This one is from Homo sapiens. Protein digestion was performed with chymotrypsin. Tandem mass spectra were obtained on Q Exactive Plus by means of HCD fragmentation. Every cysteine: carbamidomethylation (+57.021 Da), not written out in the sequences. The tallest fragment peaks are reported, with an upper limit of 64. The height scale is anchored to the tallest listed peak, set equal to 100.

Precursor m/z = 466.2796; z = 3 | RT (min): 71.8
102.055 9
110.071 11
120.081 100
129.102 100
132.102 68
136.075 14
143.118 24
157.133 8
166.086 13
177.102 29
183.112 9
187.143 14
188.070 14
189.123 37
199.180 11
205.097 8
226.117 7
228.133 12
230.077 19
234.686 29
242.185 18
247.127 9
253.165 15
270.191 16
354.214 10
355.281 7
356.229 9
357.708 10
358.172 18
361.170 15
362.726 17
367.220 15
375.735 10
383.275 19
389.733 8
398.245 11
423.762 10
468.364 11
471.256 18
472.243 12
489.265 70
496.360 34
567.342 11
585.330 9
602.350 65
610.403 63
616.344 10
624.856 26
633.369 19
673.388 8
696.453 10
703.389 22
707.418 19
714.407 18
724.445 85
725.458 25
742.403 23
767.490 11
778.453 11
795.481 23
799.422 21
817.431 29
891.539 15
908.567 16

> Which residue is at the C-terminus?
Leucine or isoleucine, L/I.

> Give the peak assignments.
132.102	y1+ +L
247.127	y2+ +D
361.170	y3+ +N
489.265	y4+ +K
602.350	y5+ +I
673.388	y6+ +A
270.191	b2+ +IR
383.275	b3+ +L
496.360	b4+ +I
610.403	b5+ +N
724.445	b6+ +N
362.726	b6++
795.481	b7+ +A
398.245	b7++
908.567	b8+ +I
633.369	b11++ +KND
471.256	y4-H2O+
472.243	y4-NH3+
253.165	b2-NH3+
707.418	b6-NH3+
354.214	b6-NH3++
778.453	b7-NH3+
389.733	b7-NH3++
891.539	b8-NH3+
567.342	b10-NH3++
624.856	b11-NH3++
355.281	a3+
468.364	a4+
696.453	a6+
767.490	a7+
228.133	int. IN
230.077	int. ND
242.185	int. IK
356.229	int. IKN
358.172	int. KND

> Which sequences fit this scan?
IRLINNAIKNDL [firm, 99%]

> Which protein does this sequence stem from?
AP-2 complex subunit alpha-1 (AP2A1, O95782), residues 109 to 120; the same sequence is also encoded elsewhere (other genes: 1).

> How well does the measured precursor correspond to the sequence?
The deviation from the calculated m/z of 466.2805 is -2.0 ppm.

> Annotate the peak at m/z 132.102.
The m/z 132.102 peak is y1+, meaning the last residue (L), charge 1+.

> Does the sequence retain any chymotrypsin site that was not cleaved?
1 missed, following L3.